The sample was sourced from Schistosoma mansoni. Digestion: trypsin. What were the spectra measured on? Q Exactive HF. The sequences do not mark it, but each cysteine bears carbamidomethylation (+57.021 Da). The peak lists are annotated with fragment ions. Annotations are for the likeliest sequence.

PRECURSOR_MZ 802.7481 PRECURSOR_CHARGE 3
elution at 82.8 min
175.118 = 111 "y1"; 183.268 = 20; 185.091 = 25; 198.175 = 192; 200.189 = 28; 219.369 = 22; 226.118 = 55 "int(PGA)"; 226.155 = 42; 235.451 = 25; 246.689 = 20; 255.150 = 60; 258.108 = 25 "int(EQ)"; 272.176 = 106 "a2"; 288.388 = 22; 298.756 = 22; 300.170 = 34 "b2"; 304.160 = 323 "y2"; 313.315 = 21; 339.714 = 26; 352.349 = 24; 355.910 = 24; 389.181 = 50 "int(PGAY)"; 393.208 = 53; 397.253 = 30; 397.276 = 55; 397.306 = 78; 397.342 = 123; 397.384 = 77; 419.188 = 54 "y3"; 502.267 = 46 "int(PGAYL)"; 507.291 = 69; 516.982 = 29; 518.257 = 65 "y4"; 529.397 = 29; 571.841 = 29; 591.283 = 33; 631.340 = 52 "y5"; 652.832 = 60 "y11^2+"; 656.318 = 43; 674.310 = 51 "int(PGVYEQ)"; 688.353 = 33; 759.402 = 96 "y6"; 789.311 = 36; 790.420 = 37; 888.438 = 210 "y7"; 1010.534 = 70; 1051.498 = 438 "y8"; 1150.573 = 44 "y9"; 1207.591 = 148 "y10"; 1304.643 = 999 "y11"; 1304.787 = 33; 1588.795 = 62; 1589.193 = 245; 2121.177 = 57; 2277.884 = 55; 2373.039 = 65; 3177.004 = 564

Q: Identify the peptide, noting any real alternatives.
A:
1) WLVTTPGAYLPGVYEQIVDER 99%

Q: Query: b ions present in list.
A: b2.

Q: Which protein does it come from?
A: Major vault protein (A0A5K4F4G0), residues 197 to 217; the same sequence is also encoded elsewhere (other genes: 1).

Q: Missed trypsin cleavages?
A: Count: 0.